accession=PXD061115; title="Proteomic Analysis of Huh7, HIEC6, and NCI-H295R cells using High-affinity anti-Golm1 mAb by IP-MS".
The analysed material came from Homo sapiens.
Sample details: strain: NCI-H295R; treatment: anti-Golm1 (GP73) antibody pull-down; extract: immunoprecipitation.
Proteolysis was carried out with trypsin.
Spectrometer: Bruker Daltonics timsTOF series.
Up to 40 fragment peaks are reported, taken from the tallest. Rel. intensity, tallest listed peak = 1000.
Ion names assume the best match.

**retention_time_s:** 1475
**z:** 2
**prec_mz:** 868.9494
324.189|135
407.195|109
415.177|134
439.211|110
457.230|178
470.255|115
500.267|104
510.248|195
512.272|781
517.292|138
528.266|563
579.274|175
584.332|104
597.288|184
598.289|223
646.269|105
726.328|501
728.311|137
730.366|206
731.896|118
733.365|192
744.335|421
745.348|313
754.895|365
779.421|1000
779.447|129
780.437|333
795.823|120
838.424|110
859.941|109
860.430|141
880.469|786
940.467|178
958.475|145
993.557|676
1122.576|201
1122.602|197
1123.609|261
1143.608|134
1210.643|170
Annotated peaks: 512.272 is y4, 779.421 is y7, 880.469 is y8, 993.557 is y9, 1122.602 is y10, 754.895 is y14 2+, 457.230 is b4, 528.266 is b5, 744.335 is b7, 958.475 is b9, 324.189 is b3-H2O, 439.211 is b4-H2O, 510.248 is b5-H2O, 597.288 is b6-H2O, 726.328 is b7-H2O, 940.467 is b9-H2O, 500.267 is a5, 859.941 is p-H2O 2+, 860.430 is p-NH3 2+, 1123.609 is y10 isotope
What it could be:
1) EVIDASELTPAVTTYK 0.99
Modifications: none
Formula: C77H125N17O28
Backbone bonds with an ion: 8 of 15
Protein: Immunoglobulin G-binding protein G (spg, P06654)
Neutral mass: 1735.884 Da
Peptide ends: one end was not made by the enzyme
Order not fixed by the main ion series: E1-V2, I3-D4, P10-V12, T13-K16